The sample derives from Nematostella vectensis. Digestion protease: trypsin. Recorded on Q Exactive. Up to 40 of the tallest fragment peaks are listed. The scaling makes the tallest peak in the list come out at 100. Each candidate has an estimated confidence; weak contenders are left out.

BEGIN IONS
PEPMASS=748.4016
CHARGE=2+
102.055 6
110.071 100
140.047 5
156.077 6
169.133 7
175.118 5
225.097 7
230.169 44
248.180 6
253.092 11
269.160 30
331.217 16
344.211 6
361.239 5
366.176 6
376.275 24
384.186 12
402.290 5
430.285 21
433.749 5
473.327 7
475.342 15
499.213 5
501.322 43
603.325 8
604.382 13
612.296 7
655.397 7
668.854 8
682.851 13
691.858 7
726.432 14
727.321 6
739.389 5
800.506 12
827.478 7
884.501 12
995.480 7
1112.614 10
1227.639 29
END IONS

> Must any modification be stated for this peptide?
Yes, the peptide carries a TMT 6/10/11-plex tag on the N-terminus.

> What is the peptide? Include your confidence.
  [TMT6plex]-TVAPGATGLDDHL (prob. 0.99)

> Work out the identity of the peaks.
Imm-H at 110.071; internal DH-CO at 225.097; cleaved tag at 230.169; internal DH at 253.092; y2 at 269.160; b1 at 331.217; y3-H2O at 366.176; y3 at 384.186; a2 at 402.290; b2 at 430.285; a3 at 473.327; y4 at 499.213; b3 at 501.322; y5 at 612.296; b5 at 655.397; b12(2+) at 682.851; b6 at 726.432; precursor-H2O(2+) at 739.389; b7 at 827.478; b8 at 884.501; y10 at 995.480; b10 at 1112.614; b11 at 1227.639

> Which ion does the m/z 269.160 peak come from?
At m/z 269.160: y2, corresponding to the last 2 residues (HL), charge 1+.

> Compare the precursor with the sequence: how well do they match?
Referenced to the computed m/z of 748.4013, the error is +0.4 ppm.

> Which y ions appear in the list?
y2, y3, y4, y5 and y10.

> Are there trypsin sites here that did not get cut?
Zero.